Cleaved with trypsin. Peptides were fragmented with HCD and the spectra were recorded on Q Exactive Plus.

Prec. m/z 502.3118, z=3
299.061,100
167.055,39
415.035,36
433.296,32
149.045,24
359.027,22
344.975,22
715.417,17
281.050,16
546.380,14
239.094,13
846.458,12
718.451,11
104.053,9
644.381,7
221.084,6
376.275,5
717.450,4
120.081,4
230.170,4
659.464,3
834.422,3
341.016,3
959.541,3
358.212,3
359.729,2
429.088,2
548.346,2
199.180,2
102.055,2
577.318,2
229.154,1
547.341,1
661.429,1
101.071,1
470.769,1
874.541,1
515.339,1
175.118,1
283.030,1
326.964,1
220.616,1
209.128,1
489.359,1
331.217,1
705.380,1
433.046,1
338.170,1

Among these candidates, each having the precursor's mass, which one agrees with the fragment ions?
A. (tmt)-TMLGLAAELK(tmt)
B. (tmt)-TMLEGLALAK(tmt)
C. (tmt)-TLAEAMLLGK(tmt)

(tmt)-TLAEAMLLGK(tmt) (C). Matched b and y fragment ions: 3 for A, 2 for B and 10 for C.

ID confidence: 0.99
Matched peaks: 102.055 (Imm-E), 104.053 (Imm-M), 230.170 (intact tag), 331.217 (b1+), 358.212 (MLL internal), 376.275 (y1+), 433.296 (y2+), 515.339 (b3+), 546.380 (y3+), 644.381 (b4+), 659.464 (y4+), 715.417 (b5+), 846.458 (b6+), 959.541 (b7+)